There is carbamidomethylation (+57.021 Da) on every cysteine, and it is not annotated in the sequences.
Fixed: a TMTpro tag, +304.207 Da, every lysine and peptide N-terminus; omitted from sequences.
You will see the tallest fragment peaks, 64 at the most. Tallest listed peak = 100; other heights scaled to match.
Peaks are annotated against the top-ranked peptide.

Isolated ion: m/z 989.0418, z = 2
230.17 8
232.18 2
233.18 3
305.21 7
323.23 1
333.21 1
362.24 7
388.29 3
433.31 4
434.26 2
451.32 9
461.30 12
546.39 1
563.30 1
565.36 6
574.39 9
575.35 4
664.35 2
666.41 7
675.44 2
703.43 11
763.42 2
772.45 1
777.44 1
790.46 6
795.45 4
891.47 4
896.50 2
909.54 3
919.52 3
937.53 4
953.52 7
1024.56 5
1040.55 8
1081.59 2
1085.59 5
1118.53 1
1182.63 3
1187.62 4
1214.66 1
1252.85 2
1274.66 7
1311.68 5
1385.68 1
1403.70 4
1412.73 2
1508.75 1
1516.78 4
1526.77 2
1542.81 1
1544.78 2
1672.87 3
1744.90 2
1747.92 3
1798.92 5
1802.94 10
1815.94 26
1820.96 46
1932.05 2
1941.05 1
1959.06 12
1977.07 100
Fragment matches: 451.32 y1 +K, 565.36 y2 +N, 666.41 y3 +T, 795.45 y4 +E, 896.50 y5 +T, 953.52 y6 +G, 1040.55 y7 +S, 1187.62 y8 +F, 1274.66 y9 +S, 1403.70 y10 +E, 1516.78 y11 +L, 362.24 b1 +G, 461.30 b2 +V, 574.39 b3 +L, 703.43 b4 +E, 790.46 b5 +S, 937.53 b6 +F, 1024.56 b7 +S, 1081.59 b8 +G, 1182.63 b9 +T, 1311.68 b10 +E, 1412.73 b11 +T, 1526.77 b12 +N, 777.44 y4-H2O, 1385.68 y10-H2O, 772.45 b5-H2O, 919.52 b6-H2O, 1508.75 b12-H2O, 433.31 a2, 546.39 a3, 675.44 a4, 909.54 a6, 1977.07 precursor, 305.21 tag ion
Rank 1: GVLESFSGTETNK
Chance of being right: 99%
Not ruled out: none close
Modified residues: only the fixed ones | Elemental formula: C74[13C]14H143N17[15N]4O29 | Calculated monoisotopic mass: 1976.0712 Da | Explained intensity: 62% | From protein: GTP:AMP phosphotransferase AK3, mitochondrial (AK3, A0A9F2R087) | Protein positions: 191-203 | Stretches of unproven order: none

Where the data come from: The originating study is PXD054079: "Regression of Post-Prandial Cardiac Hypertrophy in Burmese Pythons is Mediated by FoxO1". The specimen is from Python bivittatus. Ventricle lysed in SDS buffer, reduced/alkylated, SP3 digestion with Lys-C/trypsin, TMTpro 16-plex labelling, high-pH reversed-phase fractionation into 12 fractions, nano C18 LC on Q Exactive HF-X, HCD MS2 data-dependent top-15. The digestion used trypsin. The peptides were measured on Q Exactive HF-X. Peaks come from MaxQuant's processed lists, in which most multiply charged fragments are given as 1+.